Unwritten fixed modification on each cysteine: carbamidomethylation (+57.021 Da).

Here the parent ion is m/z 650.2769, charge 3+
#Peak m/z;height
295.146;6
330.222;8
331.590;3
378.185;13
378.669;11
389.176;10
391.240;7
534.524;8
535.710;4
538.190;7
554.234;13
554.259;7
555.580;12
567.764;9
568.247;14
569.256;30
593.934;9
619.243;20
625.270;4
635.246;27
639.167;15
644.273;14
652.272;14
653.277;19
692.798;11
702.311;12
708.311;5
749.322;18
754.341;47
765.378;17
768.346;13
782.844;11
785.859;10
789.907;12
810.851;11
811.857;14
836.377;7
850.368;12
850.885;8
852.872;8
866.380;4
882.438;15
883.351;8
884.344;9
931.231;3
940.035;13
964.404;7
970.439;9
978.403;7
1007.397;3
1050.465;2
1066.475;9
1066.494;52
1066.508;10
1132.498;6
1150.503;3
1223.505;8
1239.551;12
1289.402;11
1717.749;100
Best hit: CAPGYYGNPSQGQPCHR (90%)
PTMs: only the fixed ones | Backbone bonds with an ion: 5 of 16 | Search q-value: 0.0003 | Observed mass: 1947.809 Da | Stretches of unproven order: C1-A2, G4-N8, P9-Q11, G12-Q13, P14-R17
Annotated peaks:
mz,ion
295.146,y2-NH3
569.256,y4
644.273,parent-H2O^3+
652.272,internal PGYYGN
754.341,y6
810.851,y14^2+
850.368,y15-H2O^2+
883.351,b8
1066.494,y9
1717.749,y15

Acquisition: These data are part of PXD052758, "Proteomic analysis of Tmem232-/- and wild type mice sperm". The material is from Mus musculus. Sample conditions: material: sperm from caudal epididymis; time: 8 weeks old; multiplexed genotypes: Tmem232 knockout and wild type. Digestion of the proteins employed trypsin. Instrument of acquisition: timsTOF Pro. Processing: isotope clusters collapsed and converted to charge 1; other peaks left as measured.